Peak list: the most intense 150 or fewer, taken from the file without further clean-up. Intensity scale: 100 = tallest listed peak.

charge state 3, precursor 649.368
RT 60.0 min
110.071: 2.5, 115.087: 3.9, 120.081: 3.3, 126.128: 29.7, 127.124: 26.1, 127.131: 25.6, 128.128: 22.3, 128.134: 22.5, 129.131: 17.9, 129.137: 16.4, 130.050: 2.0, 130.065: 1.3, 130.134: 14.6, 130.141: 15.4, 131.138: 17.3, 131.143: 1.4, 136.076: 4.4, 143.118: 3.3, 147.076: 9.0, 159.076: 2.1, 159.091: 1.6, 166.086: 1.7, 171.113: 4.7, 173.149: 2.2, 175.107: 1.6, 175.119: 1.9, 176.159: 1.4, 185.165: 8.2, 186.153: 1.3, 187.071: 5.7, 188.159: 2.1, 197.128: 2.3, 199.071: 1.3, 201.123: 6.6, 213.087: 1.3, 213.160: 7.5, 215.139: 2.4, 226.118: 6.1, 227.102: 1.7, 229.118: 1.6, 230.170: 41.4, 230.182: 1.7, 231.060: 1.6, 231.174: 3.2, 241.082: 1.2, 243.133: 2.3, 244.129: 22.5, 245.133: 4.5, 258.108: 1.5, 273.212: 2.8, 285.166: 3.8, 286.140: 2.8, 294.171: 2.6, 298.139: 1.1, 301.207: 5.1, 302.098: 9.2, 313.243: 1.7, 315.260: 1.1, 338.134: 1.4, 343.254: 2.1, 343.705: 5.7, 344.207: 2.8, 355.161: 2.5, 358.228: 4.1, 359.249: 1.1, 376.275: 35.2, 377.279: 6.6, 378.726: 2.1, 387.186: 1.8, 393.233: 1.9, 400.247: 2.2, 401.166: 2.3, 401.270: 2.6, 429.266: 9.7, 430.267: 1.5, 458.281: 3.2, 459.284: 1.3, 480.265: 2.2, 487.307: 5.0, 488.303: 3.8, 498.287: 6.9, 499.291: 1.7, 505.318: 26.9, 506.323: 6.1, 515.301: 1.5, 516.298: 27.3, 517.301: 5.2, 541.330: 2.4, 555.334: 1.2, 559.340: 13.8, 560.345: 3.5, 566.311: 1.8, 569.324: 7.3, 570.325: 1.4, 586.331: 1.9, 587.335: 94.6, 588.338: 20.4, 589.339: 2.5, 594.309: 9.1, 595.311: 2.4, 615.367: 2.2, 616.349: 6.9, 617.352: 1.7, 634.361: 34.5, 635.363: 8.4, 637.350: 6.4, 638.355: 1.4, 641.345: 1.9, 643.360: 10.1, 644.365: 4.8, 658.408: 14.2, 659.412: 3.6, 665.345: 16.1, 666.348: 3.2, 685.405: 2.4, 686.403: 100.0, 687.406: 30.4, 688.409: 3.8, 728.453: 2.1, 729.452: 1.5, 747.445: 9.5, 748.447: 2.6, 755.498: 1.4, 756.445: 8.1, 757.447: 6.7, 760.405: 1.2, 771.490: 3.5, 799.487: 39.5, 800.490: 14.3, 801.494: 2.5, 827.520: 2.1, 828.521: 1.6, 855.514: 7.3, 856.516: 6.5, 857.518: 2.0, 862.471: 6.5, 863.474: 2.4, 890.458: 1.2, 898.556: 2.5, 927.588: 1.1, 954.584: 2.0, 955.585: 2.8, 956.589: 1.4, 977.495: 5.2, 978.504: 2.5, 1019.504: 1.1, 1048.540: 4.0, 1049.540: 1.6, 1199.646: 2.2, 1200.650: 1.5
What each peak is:
376.275 → y1
505.318 → y2
634.361 → y3
747.445 → y4
862.471 → y5
977.495 → y6
1048.540 → y7
301.207 → b1
358.228 → b2
429.266 → b3
516.298 → b4
587.335 → b5
686.403 → b6
799.487 → b7
898.556 → b8
1199.646 → b11
359.249 → y1-NH3
487.307 → y2-H2O
616.349 → y3-H2O
498.287 → b4-H2O
569.324 → b5-H2O
273.212 → a1
401.270 → a3
488.303 → a4
559.340 → a5
658.408 → a6
771.490 → a7
643.360 → prec-H2O+++
143.118 → internal AV-CO
159.076 → internal AS
171.113 → internal AV
185.165 → internal VL-CO
187.071 → internal AD
201.123 → internal DI-CO
213.160 → internal VL
215.139 → internal IE-CO
229.118 → internal DI
231.060 → internal DD
243.133 → internal IE
286.140 → internal VAD
302.098 → internal ADD
401.166 → internal VADD
230.170 → tag ion
126.128 → reporter
127.124 → reporter
127.131 → reporter
128.128 → reporter
128.134 → reporter
129.131 → reporter
129.137 → reporter
130.134 → reporter
130.141 → reporter
131.138 → reporter
131.143 → reporter
231.174 → tag ion iso1
377.279 → y1 iso1
430.267 → b3 iso1
499.291 → b4-H2O iso1
506.323 → y2 iso1
517.301 → b4 iso1
560.345 → a5 iso1
570.325 → b5-H2O iso1
588.338 → b5 iso1
589.339 → b5 iso2
617.352 → y3-H2O iso1
635.363 → y3 iso1
659.412 → a6 iso1
687.406 → b6 iso1
688.409 → b6 iso2
748.447 → y4 iso1
800.490 → b7 iso1
801.494 → b7 iso2
863.474 → y5 iso1
978.504 → y6 iso1
1049.540 → y7 iso1
1200.650 → b11 iso1
Peptide: [+229.1629]-AGASAVLVADDIEEK[+229.1629] (prob. 0.99)
Modifications: a TMT 6/10/11-plex tag on the N-terminus and a TMT 6/10/11-plex tag on K15 | Formula: C79[13C]8H146N18[15N]2O29 | Calculated mass: 1945.0774 Da | Intensity explained: 80% | Bond coverage: 14 of 14 | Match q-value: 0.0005 | Source protein: Vacuolar-sorting receptor 1 (KIW84_065788, A0A9D4WDZ6) | Protein positions: 116-130 | Order taken from the database: none

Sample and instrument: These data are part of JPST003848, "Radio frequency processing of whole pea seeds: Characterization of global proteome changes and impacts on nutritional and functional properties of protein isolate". Sample species: Lathyrus oleraceus subsp. oleraceus. Conditions of this sample: material: seed protein isolate. The sample was digested using trypsin. Spectra were acquired by HCD fragmentation; the instrument was Q Exactive.